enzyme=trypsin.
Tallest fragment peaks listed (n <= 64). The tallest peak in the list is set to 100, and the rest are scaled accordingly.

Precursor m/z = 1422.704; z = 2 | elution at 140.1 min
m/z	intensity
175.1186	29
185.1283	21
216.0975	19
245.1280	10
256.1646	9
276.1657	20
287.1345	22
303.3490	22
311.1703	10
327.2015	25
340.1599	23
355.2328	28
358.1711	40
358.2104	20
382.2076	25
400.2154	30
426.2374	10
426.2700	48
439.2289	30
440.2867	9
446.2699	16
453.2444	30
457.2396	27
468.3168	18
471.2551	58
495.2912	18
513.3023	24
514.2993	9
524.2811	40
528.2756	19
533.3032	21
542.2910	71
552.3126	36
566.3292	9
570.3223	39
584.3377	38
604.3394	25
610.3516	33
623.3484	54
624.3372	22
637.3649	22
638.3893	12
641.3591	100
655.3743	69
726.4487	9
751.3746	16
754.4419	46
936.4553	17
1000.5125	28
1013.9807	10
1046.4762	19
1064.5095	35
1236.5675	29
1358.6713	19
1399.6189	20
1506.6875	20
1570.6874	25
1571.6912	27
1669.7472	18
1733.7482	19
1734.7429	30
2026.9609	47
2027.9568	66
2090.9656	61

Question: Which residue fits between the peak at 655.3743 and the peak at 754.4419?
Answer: The match is valine (V): gap 99.0676, residue mass 99.0684.

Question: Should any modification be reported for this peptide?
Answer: Yes, report oxidation on M21.

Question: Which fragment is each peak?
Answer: {"y1": 175.1186, "y2": 276.1657, "y4": 446.2699, "y5": 533.3032, "y6": 604.3394, "y7": 751.3746, "y9": 936.4553, "y10": 1064.5095, "y12": 1236.5675, "y13": 1399.6189, "y15": 1570.6874, "y16": 1733.7482, "y19": 2090.9656, "b2": 185.1283, "b5": 513.3023, "b6": 584.3377, "b7": 655.3743, "b8": 754.4419, "y10-CH4SO": 1000.5125, "y15-CH4SO": 1506.6875, "y16-CH4SO": 1669.7472, "y19-CH4SO": 2026.9609, "b5-H2O": 495.2912, "b6-H2O": 566.3292, "b7-H2O": 637.3649, "a8": 726.4487, "int(ASG)": 216.0975, "int(SQA)": 287.1345, "int(SQAA)": 358.1711, "int(PFI)": 358.2104, "int(AISQ)": 400.2154, "y15+i": 1571.6912, "y16+i": 1734.7429, "y19-CH4SO+i": 2027.9568}

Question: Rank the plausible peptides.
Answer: LAISQAAVPFIYGNYGDQNAM[Oxidation]ASGITR
Probability correct: 99%

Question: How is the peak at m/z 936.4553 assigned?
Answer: m/z 936.4553 represents y9, namely the last 9 residues (NAMASGITR), charge 1+.

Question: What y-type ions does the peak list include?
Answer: y1, y2, y4, y5, y6, y7, y9, y10, y12, y13, y15, y16 and y19.

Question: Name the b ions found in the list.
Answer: b2, b5, b6, b7 and b8.

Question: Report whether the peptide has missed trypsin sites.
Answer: It has none.